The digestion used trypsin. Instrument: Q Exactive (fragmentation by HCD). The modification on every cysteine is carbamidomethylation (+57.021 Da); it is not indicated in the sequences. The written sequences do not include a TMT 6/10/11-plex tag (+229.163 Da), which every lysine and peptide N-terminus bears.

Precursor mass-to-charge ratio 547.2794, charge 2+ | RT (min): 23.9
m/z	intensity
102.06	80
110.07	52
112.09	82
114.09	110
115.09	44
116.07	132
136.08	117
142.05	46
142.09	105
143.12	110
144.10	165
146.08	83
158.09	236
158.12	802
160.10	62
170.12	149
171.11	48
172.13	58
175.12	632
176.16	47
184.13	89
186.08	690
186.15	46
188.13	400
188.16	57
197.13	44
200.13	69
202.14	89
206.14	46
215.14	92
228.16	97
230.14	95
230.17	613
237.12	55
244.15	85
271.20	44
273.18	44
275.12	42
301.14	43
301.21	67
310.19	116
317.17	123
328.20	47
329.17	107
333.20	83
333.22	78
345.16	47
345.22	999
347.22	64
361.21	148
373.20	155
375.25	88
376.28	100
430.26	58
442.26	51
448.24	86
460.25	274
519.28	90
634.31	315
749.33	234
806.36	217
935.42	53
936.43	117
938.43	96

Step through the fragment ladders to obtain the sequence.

For precursor m/z 547.2794 and charge 2+: neutral mass 1092.544 Da.

y series, C-terminal end first, starting from the mass of water plus a proton (19.018):
y1 175.12: +156.10 = R
y3 345.22: +170.10 = possibly A + V, or G + L/I
y4 460.25: +115.03 = D
Beyond the last y ion, up to the whole peptide (MH+): 633.30 = residues left unassigned

From a start of one proton (1.007), the b ions read from the N-terminal end:
b1 361.21: +360.20 = M with the terminal +229.16
b2 448.24: +87.03 = S
b3 519.28: +71.04 = A
b4 634.31: +115.03 = D
b5 749.33: +115.02 = D
b6 806.36: +57.03 = G
From: last b ion; to: whole peptide (MH+ - H2O); difference: 269.18 = possibly L/I + R

Across the two ladders, b 806.36 to the complement of y 175.12: 113.08 = L/I

The peptide comes out as MSADDGIR, calculated mass 1092.544 Da. Caveat: nothing in these steps tells L from I.

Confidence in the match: 0.99
Matched peaks:
175.12,y1
345.22,y3
460.25,y4
361.21,b1
448.24,b2
519.28,b3
634.31,b4
749.33,b5
806.36,b6
158.09,y1-NH3
328.20,y3-NH3
333.22,a1
112.09,imm. R-NH3
230.17,whole tag